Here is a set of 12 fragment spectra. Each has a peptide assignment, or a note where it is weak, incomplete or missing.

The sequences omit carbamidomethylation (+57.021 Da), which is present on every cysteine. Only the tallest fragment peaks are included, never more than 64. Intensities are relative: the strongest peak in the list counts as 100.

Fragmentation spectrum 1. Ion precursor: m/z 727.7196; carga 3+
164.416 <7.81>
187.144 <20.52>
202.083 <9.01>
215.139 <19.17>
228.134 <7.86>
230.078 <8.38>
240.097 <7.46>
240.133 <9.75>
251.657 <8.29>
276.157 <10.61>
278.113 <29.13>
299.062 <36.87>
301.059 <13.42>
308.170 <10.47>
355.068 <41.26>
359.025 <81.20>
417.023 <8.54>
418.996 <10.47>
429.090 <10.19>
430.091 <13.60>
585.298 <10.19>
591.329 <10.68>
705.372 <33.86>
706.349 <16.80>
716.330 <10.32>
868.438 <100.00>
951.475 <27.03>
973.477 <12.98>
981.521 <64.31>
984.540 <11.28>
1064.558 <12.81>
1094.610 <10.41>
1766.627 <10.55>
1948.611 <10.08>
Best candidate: LSKDDFLNGPLIYNTTIEK (0.90)
Elemental formula: C99H157N23O32
Order taken from the database: L1-F6, L7-P10, T15-I17, E18-K19
Fragment annotation: [(276.157, "y2+"), (591.329, "y5+"), (705.372, "y6+"), (706.349, "b6+"), (868.438, "y7+"), (973.477, "b9-NH3+"), (981.521, "y8+"), (1094.610, "y9+")]

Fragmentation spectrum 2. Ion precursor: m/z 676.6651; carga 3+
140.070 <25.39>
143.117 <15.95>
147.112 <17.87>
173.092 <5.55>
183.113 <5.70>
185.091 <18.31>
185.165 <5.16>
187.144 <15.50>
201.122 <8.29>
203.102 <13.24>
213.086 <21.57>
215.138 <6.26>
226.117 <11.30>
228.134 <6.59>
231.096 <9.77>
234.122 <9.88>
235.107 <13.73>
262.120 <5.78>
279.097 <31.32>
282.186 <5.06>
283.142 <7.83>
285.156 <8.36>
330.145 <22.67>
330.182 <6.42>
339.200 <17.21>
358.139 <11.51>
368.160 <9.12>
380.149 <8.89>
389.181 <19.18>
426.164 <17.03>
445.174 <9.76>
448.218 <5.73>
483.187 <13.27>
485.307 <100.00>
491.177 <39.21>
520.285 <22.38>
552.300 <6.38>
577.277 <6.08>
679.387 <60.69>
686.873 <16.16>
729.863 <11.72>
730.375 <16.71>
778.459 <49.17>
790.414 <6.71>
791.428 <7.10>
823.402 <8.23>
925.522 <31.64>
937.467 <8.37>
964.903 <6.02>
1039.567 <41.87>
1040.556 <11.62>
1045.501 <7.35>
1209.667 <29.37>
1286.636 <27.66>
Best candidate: ETYDFYGINFVGHPQLK (0.99)
Elemental formula: C96H134N22O27
Order taken from the database: E1-T2, Y3-F5, G7-I8, G12-H13, P14-L16
Fragment annotation: [(147.112, "y1+"), (203.102, "a2+"), (213.086, "b2-H2O+"), (226.117, "int. PQ"), (228.134, "int. IN"), (231.096, "b2+"), (234.122, "int. NF-CO"), (262.120, "int. NF"), (279.097, "int. YD"), (285.156, "int. GIN"), (339.200, "int. PQL"), (368.160, "int. FYG"), (426.164, "int. YDF"), (448.218, "int. YGIN"), (483.187, "int. DFYG"), (485.307, "y4+"), (491.177, "b4-H2O+"), (520.285, "y9++"), (679.387, "y6+"), (686.873, "y12++"), (778.459, "y7+"), (925.522, "y8+"), (1039.567, "y9+"), (1209.667, "y11+")]

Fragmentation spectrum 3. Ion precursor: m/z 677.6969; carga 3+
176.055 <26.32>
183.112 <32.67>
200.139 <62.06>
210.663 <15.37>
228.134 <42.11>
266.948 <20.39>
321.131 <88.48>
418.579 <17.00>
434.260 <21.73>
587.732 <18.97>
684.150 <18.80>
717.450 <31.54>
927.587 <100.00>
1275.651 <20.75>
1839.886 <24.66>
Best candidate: NLGLDNFENSPLGLIVTSK (0.60) or none of these (0.40)
Fragment annotation: [(200.139, "a2+"), (228.134, "b2+"), (434.260, "y4+"), (717.450, "y7+"), (927.587, "y9+")]

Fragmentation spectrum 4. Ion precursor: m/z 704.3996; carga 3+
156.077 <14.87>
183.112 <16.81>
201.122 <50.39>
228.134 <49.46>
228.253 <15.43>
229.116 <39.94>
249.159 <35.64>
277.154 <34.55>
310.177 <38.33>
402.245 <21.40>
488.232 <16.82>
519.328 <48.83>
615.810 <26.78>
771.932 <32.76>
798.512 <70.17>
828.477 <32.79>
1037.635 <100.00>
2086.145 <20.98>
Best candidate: EVVQLYINDPAASIVRPVK (0.90)
Elemental formula: C96H159N25O28
Order taken from the database: E1-V2, V3-Q4, Y6-D9, P10-A12, S13-K19
Fragment annotation: [(201.122, "a2+"), (228.134, "int. VQ"), (229.116, "b2+"), (249.159, "int. LY-CO"), (277.154, "int. LY"), (310.177, "b3-H2O+"), (519.328, "y10++"), (771.932, "y14++"), (798.512, "y7+"), (828.477, "y15++"), (1037.635, "y10+")]

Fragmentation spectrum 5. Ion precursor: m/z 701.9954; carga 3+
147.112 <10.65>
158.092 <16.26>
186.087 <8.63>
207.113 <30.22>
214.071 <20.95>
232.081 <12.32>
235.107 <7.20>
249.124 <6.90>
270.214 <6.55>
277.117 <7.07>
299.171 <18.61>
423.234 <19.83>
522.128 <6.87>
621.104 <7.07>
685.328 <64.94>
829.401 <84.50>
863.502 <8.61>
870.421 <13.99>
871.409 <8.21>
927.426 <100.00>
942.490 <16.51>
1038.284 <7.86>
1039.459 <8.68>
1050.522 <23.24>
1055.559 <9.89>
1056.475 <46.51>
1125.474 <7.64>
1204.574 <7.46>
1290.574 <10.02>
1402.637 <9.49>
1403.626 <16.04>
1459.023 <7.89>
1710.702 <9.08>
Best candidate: NALQNSSVSFEGGQFDTFR (0.90)
Elemental formula: C91H134N26O32
Order taken from the database: N1-A2, Q4-V8, S9-F10, G12-Q14, F15-D16, T17-R19
Fragment annotation: [(158.092, "a2+"), (186.087, "b2+"), (207.113, "int. SF-CO"), (235.107, "int. SF"), (249.124, "int. TF"), (277.117, "int. FE"), (299.171, "b3+"), (423.234, "y3+"), (685.328, "y5+"), (927.426, "y8+"), (1056.475, "y9+"), (1290.574, "y11+")]

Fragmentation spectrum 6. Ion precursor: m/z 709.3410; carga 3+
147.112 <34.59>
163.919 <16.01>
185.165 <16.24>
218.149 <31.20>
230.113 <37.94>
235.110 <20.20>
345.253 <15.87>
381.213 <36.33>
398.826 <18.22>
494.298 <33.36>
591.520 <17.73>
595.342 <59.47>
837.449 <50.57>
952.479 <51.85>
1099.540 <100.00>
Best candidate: TTGAYGESFLFDNQTLYAK (0.90)
Elemental formula: C97H140N22O32
Order taken from the database: T1-L10, N13-Q14
Fragment annotation: [(147.112, "y1+"), (218.149, "y2+"), (230.113, "int. QT"), (381.213, "y3+"), (494.298, "y4+"), (595.342, "y5+"), (837.449, "y7+"), (952.479, "y8+"), (1099.540, "y9+")]

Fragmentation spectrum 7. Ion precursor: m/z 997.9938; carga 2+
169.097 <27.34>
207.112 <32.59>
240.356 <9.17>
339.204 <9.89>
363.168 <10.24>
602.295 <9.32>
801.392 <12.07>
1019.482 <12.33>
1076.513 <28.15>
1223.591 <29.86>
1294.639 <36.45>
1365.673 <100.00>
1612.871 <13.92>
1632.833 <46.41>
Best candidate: SFQPAVAAFGAFAQCPTPK (0.90)
Elemental formula: C92H135N23O25S
Order taken from the database: S1-Q3, P4-V6, A11-F12, A13-Q14, C15-K19
Fragment annotation: [(169.097, "int. PA"), (207.112, "a2+"), (339.204, "int. PAVA"), (363.168, "b3+"), (602.295, "y5+"), (801.392, "y7+"), (1019.482, "y9+"), (1076.513, "y10+"), (1223.591, "y11+"), (1294.639, "y12+"), (1365.673, "y13+"), (1632.833, "y16+")]

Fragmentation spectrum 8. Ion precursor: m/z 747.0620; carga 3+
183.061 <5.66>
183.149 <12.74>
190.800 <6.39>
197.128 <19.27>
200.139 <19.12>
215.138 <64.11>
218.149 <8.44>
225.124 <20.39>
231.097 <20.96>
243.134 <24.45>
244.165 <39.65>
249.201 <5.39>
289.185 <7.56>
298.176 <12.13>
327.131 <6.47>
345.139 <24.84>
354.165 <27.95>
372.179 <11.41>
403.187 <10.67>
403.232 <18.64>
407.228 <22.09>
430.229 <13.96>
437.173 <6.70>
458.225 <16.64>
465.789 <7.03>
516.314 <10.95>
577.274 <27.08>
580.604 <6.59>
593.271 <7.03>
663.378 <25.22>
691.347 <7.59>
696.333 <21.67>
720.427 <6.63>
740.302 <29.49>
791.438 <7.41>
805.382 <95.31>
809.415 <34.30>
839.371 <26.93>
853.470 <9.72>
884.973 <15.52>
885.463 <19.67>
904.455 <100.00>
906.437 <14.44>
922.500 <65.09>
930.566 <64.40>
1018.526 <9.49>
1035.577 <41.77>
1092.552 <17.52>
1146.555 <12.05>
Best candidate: EIEVPSHDGVM[Oxidation]VPLSIIYPK (0.90)
Elemental formula: C102H163N23O31S
Order taken from the database: E1-I2, P5-V12, P13-L14, S15-I17, P19-K20
Fragment annotation: [(215.138, "a2+"), (225.124, "b2-H2O+"), (243.134, "b2+"), (244.165, "y2+"), (298.176, "int. PLS"), (354.165, "b3-H2O+"), (372.179, "b3+"), (407.228, "y3+"), (465.789, "y8++"), (593.271, "int. PSHDGV"), (720.427, "y6+"), (884.973, "y16++"), (930.566, "y8+")]

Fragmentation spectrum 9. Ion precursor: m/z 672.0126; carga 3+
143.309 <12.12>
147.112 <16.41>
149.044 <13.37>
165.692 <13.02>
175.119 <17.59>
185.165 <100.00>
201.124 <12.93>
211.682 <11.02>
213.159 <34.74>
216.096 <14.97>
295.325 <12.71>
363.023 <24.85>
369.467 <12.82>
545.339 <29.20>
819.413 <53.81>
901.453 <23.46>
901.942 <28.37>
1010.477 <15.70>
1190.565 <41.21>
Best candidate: IVTLM[Oxidation]HINQENCGTLVR (0.90)
Elemental formula: C84H144N26O27S2
Order taken from the database: I1-V2, T3-I7, N8-E10, N11-C12, G13-V16
Fragment annotation: [(175.119, "y1+"), (185.165, "a2+"), (201.124, "int. VT"), (213.159, "b2+"), (545.339, "y5+"), (819.413, "y7+"), (1190.565, "y10+")]

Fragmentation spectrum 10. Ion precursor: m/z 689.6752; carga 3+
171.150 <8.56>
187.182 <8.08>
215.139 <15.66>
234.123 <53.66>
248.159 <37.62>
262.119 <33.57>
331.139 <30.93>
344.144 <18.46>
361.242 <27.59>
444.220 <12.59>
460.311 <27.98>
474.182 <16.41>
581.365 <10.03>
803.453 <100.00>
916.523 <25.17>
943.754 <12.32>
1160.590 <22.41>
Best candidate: NFSLSETQEDLDEVVITK (0.90)
Elemental formula: C89H143N21O35
Order taken from the database: N1-F2, S3-Q8, E9-D10, D12-V14, T17-K18
Fragment annotation: [(215.139, "int. IT"), (234.123, "a2+"), (248.159, "y2+"), (262.119, "b2+"), (331.139, "b3-H2O+"), (344.144, "int. DLD"), (361.242, "y3+"), (444.220, "b4-H2O+"), (460.311, "y4+"), (474.182, "int. TQED"), (803.453, "y7+"), (916.523, "y8+"), (1160.590, "y10+")]

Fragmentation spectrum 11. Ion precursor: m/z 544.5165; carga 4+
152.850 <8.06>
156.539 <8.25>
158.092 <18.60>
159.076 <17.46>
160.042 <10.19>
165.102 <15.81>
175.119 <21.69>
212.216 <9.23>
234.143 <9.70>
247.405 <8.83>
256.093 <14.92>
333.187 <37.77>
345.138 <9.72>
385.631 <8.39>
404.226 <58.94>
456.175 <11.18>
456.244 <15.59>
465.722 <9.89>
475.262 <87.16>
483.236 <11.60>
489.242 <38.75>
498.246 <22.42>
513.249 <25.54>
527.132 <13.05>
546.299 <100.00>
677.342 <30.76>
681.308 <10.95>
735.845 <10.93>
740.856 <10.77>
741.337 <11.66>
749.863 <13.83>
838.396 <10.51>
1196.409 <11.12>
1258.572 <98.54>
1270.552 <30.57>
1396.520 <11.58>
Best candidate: GTDANKGDKEGNTPLMAAASAR (0.90)
Elemental formula: C87H147N29O34S
Order taken from the database: G1-T2, D3-A4, N5-L15, S20-A21
Fragment annotation: [(158.092, "y1-NH3+"), (159.076, "b2+"), (175.119, "y1+"), (256.093, "b3-H2O+"), (333.187, "y3+"), (345.138, "b4+"), (404.226, "y4+"), (475.262, "y5+"), (546.299, "y6+"), (677.342, "y7+"), (740.856, "b15-H2O++"), (741.337, "b15-NH3++"), (749.863, "b15++"), (1270.552, "b13-H2O+")]

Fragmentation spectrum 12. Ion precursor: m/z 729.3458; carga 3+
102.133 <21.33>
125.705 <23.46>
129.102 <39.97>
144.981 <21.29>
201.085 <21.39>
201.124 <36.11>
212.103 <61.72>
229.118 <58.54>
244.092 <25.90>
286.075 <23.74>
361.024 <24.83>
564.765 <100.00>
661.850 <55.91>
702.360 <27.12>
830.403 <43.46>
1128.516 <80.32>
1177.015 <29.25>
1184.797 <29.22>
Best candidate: KMEALQPEMDKYDIAM[Oxidation]EK (0.50) or KMEALQPEM[Oxidation]DKYDIAMEK (0.05) or none of these (0.45)
Fragment annotation (best match): [(129.102, "y1-H2O+"), (212.103, "y3++"), (564.765, "y9++"), (1128.516, "y9+")]

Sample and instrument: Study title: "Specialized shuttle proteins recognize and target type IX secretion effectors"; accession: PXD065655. The sample was obtained from Flavobacterium johnsoniae. The peptides result from digestion with trypsin. The peptides were measured on Q Exactive Plus. Fragments with a clear isotope pattern were recalculated as singly charged ions.